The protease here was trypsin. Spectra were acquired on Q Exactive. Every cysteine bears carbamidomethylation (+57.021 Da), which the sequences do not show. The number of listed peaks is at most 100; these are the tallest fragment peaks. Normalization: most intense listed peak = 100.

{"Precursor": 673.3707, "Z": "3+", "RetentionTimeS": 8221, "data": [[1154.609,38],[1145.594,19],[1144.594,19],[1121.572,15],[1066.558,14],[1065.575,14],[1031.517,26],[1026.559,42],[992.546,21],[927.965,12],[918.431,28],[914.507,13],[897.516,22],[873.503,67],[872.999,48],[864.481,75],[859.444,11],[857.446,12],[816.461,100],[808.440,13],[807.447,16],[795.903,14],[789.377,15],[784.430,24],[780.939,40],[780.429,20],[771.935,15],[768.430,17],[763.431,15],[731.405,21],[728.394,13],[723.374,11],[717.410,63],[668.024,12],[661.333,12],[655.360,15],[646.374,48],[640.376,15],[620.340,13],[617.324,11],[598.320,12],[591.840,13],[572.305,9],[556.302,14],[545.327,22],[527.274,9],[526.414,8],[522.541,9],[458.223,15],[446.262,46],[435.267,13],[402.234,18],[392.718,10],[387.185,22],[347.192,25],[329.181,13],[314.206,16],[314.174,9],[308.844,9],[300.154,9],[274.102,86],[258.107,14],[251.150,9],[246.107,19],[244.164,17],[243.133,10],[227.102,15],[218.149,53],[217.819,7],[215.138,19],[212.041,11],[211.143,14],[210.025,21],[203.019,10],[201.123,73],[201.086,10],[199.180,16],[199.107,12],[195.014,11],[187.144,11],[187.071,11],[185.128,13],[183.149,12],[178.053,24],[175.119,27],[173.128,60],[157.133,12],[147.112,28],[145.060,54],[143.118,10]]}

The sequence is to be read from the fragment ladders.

The precursor ion at m/z 673.3707 carries charge 3+, so its neutral mass is 2017.090 Da.

The y ions, taken from the C-terminus, build up from water plus a proton (19.018):
y1 147.112: +128.094 = K
y2 218.149: +71.037 = A
y3 347.192: +129.043 = E
y4 446.262: +99.070 = V
y5 545.327: +99.065 = V
y6 646.374: +101.047 = T
y7 717.410: +71.036 = A
y8 864.481: +147.071 = F
y9 992.546: +128.065 = Q
y10 1121.572: +129.026 = E
End of the y ladder to MH+: 896.53 = an unread stretch

We read the b series from the N-terminus, starting from a proton (1.007):
b2 145.060: +144.053 = maybe G + S; order not shown
b3 274.102: +129.042 = E
b4 387.185: +113.083 = L/I
b5 458.223: +71.038 = A
b 784.430: +326.207 = an unread stretch
b 897.516: +113.086 = L/I
b 1026.559: +129.043 = E
b 1154.609: +128.050 = Q

Sequence with mass gaps: [144.053 Da]ELA[326.207 Da]LEQFATVVEAK. Leu and Ile weigh the same, so both are written L.

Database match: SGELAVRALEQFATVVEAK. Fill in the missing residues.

Gap 144.053 -> SG (144.053)
Gap 326.207 -> VRA (326.207)
Total: 2017.084 Da calculated, 2017.090 Da from the precursor.

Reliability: 99%
Labelled peaks:
* 145.060 = b2
* 147.112 = y1
* 157.133 = int. LA-CO
* 185.128 = int. LA
* 187.071 = int. GE
* 201.086 = int. EA
* 201.123 = y2-NH3
* 215.138 = int. EL-CO
* 218.149 = y2
* 243.133 = int. EL
* 246.107 = a3
* 258.107 = int. EQ
* 274.102 = b3
* 300.154 = int. GEL
* 329.181 = y3-H2O
* 347.192 = y3
* 387.185 = b4
* 392.718 = b8++
* 446.262 = y4
* 458.223 = b5
* 545.327 = y5
* 646.374 = y6
* 717.410 = y7
* 731.405 = y13++
* 771.935 = y14-H2O++
* 780.939 = y14++
* 784.430 = b8
* 807.447 = y15-H2O++
* 816.461 = y15++
* 864.481 = y8
* 872.999 = y16++
* 873.503 = y16++ iso1
* 897.516 = b9
* 992.546 = y9
* 1026.559 = b10
* 1121.572 = y10
* 1154.609 = b11